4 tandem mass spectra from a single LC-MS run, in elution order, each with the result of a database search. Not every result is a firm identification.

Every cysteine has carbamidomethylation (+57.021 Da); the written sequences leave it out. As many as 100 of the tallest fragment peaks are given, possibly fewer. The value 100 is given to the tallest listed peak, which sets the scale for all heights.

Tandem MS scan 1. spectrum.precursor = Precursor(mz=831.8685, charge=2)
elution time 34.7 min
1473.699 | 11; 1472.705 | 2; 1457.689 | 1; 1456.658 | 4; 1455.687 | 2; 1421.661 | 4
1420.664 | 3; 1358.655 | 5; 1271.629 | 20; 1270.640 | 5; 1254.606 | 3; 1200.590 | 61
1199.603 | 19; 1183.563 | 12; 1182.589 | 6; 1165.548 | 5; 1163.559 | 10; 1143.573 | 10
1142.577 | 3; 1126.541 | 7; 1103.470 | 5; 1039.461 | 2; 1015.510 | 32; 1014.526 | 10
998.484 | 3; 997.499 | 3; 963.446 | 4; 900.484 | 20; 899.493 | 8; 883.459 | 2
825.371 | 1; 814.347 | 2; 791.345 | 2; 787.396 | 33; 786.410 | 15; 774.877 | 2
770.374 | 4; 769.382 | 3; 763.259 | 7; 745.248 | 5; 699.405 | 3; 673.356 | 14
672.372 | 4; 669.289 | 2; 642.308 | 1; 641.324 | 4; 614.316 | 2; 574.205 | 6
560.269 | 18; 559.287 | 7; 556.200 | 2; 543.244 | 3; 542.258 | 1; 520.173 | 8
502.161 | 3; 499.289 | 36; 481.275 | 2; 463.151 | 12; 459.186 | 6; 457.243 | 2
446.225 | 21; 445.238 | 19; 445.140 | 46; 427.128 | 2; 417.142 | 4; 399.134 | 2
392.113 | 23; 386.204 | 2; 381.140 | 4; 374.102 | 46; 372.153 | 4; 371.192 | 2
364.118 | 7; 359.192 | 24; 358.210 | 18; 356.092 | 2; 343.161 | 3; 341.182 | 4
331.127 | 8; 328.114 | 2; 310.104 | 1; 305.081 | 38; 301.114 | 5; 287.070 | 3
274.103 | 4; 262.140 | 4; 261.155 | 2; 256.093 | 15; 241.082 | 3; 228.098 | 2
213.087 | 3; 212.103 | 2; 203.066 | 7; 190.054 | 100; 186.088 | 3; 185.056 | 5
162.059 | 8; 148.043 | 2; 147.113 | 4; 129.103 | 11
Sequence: (+43.01)-M(+15.99)DSAGQDINLNSPNK
Confidence in the match: strong
Ions assigned:
445.238	y4
1199.603	y11
358.210	y3
786.410	y7
129.103	y1-H2O
1014.526	y9
899.493	y8
559.287	y5
1182.589	y11-NH3
1270.640	y12
147.113	y1
672.372	y6
341.182	y3-NH3
997.499	y9-NH3
1142.577	y10
769.382	y7-NH3
1472.705	y14
261.155	y2
1455.687	y14-NH3
542.258	y5-NH3

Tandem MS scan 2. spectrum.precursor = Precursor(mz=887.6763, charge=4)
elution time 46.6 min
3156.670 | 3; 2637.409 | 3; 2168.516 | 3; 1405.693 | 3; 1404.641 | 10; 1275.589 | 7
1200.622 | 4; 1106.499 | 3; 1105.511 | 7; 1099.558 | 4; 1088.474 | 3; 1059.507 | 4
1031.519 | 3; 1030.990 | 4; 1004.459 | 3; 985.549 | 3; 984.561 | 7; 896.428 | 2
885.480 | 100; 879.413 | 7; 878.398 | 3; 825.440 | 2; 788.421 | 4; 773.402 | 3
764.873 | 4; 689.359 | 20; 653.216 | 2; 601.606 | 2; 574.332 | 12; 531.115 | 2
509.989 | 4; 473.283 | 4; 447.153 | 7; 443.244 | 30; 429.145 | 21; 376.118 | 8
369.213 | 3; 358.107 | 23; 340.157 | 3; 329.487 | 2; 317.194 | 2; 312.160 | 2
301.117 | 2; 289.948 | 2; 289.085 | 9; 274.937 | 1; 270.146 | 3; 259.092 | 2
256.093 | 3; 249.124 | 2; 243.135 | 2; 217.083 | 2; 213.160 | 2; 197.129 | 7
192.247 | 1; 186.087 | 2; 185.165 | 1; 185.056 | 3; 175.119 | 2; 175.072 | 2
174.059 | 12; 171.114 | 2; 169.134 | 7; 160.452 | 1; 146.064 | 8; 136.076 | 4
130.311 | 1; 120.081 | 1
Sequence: (+43.01)-MDSAGQDINLNSPNKGLLSDSM(+15.99)TDVPVDTGVAAR
Confidence in the match: moderate
Alternative assignments: (+43.01)-M(+15.99)DSAGQDINLNSPNKGLLSDSMTDVPVDTGVAAR [very weak]
Ions assigned (best match):
885.480	y9
443.244	y9++
689.359	y7
574.332	y6
169.134	internal VP-CO
197.129	internal VP
1200.622	y12
788.421	y8
473.283	y5
1088.474	b10
317.194	y3
186.087	internal GQ
175.119	y1
301.117	internal GQD
217.083	internal TD
171.114	internal GL

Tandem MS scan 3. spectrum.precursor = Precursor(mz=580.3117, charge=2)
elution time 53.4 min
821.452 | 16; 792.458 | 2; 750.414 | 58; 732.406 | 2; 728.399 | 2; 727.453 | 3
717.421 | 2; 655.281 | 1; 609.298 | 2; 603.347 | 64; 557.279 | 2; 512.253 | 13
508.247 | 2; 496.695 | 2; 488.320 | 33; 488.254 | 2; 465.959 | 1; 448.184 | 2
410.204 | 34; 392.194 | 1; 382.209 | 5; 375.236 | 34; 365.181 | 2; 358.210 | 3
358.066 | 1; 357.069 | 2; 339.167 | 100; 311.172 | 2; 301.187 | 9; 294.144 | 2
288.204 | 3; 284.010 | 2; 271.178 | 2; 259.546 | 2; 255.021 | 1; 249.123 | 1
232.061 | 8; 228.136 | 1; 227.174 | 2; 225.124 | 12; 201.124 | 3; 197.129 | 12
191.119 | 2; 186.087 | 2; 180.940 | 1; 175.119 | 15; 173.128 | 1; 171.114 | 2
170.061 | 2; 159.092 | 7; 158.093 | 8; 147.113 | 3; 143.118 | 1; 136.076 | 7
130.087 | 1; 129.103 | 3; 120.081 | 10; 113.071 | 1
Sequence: (-17.03)-QLNAFDISLR
Confidence in the match: very strong
Ions assigned:
339.167	b3
603.347	y5
750.414	y6
410.204	b4
375.236	y3
488.320	y4
821.452	y7
175.119	y1
225.124	b2
197.129	a2
120.081	imm F
158.093	y1-NH3
382.209	a4
201.124	internal IS
358.210	y3-NH3
288.204	y2
271.178	y2-NH3
448.184	internal NAFD
732.406	y6-H2O
186.087	internal NA
311.172	a3
392.194	b4-H2O
228.136	internal LN
173.128	internal IS-CO

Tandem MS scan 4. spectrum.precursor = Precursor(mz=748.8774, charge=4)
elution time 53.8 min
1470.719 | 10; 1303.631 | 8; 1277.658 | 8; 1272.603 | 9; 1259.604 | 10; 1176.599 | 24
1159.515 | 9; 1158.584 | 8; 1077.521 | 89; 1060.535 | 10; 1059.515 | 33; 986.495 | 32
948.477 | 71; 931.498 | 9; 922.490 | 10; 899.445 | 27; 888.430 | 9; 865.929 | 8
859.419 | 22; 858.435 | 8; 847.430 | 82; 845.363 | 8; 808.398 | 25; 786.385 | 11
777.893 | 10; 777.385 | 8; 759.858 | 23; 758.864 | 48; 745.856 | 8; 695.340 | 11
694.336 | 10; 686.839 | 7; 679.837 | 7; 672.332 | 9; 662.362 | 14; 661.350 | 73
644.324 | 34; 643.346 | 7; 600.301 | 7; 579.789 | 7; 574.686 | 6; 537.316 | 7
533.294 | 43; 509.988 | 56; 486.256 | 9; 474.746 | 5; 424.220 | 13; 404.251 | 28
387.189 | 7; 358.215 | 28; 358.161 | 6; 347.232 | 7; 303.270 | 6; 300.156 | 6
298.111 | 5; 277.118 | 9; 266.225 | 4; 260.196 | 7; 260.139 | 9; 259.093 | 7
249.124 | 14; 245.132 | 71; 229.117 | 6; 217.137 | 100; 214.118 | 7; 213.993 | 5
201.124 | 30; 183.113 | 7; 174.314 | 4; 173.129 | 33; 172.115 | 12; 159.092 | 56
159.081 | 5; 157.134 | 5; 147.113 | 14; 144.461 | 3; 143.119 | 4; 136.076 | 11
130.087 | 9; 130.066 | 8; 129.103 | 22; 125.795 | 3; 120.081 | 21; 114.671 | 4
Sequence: MLLADQGQSWKEEVVTVETWQEGSLK via the M+1 peak
Confidence in the match: strong
Ions assigned:
217.137	a2
1077.521	y9
847.430	y7
661.350	y6
245.132	b2
948.477	y8
159.092	imm W
758.864	b13++
533.294	y5
644.324	y6-NH3
1059.515	y9-H2O
173.129	internal VT-CO
201.124	internal VT
358.215	b3
404.251	y4
899.445	b16-H2O++
808.398	b14++
1176.599	y10
129.103	y1-H2O
147.113	y1
424.220	y7++
922.490	y16-H2O++
1259.604	y11-H2O
694.336	b12++
931.498	y16++
672.332	b6
130.087	y1-NH3
486.256	internal KEEV
1277.658	y11
1158.584	y10-H2O
858.435	y15-H2O++
259.093	internal EE
347.232	y3
643.346	y6-H2O
183.113	internal VT-H2O
579.789	y10-H2O++
260.196	y2
387.189	internal KEE
300.156	internal LAD
229.117	internal EV
358.161	internal EEV
474.746	y8++

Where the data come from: The sample is from Homo sapiens. Enzyme used for proteolysis: trypsin. Fragmentation method: HCD.